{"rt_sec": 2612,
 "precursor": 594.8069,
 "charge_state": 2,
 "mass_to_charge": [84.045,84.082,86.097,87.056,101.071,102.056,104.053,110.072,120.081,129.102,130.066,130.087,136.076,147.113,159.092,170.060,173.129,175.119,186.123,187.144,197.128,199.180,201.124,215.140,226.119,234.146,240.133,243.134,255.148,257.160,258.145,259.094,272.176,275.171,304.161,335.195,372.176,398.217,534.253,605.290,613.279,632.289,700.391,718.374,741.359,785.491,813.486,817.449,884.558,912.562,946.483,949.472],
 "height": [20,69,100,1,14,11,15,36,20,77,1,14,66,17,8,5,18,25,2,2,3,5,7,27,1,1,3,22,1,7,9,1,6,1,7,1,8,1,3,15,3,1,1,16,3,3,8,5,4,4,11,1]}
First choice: LEEVLATEER
How sure: 0.99
Competing matches: none found
Mods: none
Elemental formula: C50H85N13O20
Theoretical neutral mass: 1187.6034 Da
Error: -3.5 ppm
Cleavages seen: 7 of 9
Observed mass: 1187.599 Da
Residues the ladder does not order: L1-E2, T7-E8
Peak annotations:
- y1, 175.119
- y2, 304.161
- y4, 534.253
- y5, 605.290
- y6, 718.374
- y7, 817.449
- y8, 946.483
- b2, 243.134
- b3, 372.176
- a2, 215.140
- immonium E-H2O, 84.045
- immonium L/I, 86.097
- immonium E, 102.056

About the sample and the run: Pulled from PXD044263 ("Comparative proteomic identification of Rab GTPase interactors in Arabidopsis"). Organism(s): Arabidopsis thaliana. Digestion: trypsin. Acquired on Q Exactive.